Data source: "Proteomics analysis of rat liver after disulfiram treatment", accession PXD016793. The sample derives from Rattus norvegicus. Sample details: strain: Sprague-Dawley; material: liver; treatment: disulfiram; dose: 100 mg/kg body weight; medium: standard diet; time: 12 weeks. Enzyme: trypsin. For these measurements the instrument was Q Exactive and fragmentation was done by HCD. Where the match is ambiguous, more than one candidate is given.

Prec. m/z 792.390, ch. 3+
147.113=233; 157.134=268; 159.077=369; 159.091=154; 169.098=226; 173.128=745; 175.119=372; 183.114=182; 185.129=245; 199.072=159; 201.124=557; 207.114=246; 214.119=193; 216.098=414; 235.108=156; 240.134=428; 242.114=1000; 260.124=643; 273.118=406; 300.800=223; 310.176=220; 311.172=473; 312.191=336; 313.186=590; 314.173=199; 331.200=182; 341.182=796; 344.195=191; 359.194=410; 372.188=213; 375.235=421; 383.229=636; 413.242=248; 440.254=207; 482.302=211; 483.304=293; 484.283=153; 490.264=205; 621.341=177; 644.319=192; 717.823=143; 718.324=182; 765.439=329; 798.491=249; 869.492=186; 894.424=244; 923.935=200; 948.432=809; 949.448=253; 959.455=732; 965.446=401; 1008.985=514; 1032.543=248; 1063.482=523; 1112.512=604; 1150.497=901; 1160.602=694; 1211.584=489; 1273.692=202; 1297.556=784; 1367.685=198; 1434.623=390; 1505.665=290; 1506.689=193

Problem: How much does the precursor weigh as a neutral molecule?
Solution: The expression (m/z − 1.00728) × 3 evaluates to 2374.148 Da.

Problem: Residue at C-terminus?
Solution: That is arginine (R).

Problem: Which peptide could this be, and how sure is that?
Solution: TGTVVALEVAHFSN[+0.9840]GGNTEDLSR (very strong, 98%)

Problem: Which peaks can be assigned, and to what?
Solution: y1+ +R 175.119 | y3+ +LS 375.235 | y4+ +D 490.264 | y9+ 948.432 | y11+ +SN[+0.9840] 1150.497 | y12+ +F 1297.556 | y13+ +H 1434.623 | y13++ 717.823 | y14+ +A 1505.665 | y17++ +LEV 923.935 | y18++ +A 959.455 | y19++ +V 1008.985 | b2+ +TG 159.077 | b3+ +T 260.124 | b4+ +V 359.194 | b3-H2O+ 242.114 | b4-H2O+ 341.182 | b5-H2O+ 440.254 | a4+ 331.200 | internal AL-CO 157.134 | internal TV-CO 173.128 | internal TV-H2O 183.114 | internal AL 185.129 | internal TV 201.124 | internal FS-CO 207.114 | internal NT 216.098 | internal FS 235.108 | internal GNT 273.118 | internal ALE 314.173 | internal VALE 413.242 | y13++ 13C 718.324

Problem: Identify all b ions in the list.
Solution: b2, b3 and b4.

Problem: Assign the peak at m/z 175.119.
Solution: m/z 175.119 is assigned as y1+, that is, the last residue (R), charge 1+.

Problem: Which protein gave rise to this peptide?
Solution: Xanthine dehydrogenase/oxidase (Xdh, P22985), residues 853 to 875.

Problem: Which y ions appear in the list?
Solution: y1, y3, y4, y9, y11, y12, y13, y14, y17, y18 and y19.